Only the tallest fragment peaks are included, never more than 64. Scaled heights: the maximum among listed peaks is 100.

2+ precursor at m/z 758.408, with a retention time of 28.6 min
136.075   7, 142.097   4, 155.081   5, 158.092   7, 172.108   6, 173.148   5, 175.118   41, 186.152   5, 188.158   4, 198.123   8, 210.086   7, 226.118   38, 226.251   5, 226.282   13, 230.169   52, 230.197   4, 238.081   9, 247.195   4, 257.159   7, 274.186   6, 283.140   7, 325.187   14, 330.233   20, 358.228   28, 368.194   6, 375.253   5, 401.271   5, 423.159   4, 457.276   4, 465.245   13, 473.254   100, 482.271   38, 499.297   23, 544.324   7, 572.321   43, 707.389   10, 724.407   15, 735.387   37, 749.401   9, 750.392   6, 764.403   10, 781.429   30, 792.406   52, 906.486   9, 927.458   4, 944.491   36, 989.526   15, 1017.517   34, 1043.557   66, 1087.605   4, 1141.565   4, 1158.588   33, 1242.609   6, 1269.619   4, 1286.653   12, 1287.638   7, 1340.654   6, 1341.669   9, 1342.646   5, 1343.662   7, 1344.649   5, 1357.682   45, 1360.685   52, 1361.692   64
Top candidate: [TMT6plex]-QDVYGPQPQVR (99%)
Mods: a TMT 6/10/11-plex tag on the N-terminus | Calculated monoisotopic mass: 1514.8044 Da | Intensity explained: 70% | Cleavages seen: 8 of 10 | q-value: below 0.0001 | Species: Homo sapiens | Measured neutral mass: 1514.801 Da | Residues the ladder does not order: P6-Q7, P8-Q9
Peak assignments: 136.075 [imm Y], 155.081 [internal GP], 158.092 [y1-NH3], 175.118 [y1], 198.123 [internal PQ-CO], 226.118 [internal PQ], 230.169 [intact tag], 257.159 [y2-NH3], 274.186 [y2], 283.140 [internal GPQ], 325.187 [internal PQV], 330.233 [a1], 358.228 [b1], 473.254 [b2], 482.271 [y4-NH3], 499.297 [y4], 544.324 [a3], 572.321 [b3], 707.389 [a4], 724.407 [y6], 735.387 [b4], 749.401 [parent-H2O 2+], 764.403 [y7-NH3], 781.429 [y7], 792.406 [b5], 927.458 [y8-NH3], 944.491 [y8], 989.526 [a7], 1017.517 [b7], 1043.557 [y9], 1141.565 [y10-NH3], 1158.588 [y10]

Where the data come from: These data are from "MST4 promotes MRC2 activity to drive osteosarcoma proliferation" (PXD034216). The material is from Homo sapiens. Experimental condition: strain: SaOS-2; material: osteosarcoma cells; tmt mix: MST4 overexpression and empty vector control, three replicates each. Protease used: trypsin. Run on Orbitrap Fusion, fragmented with HCD.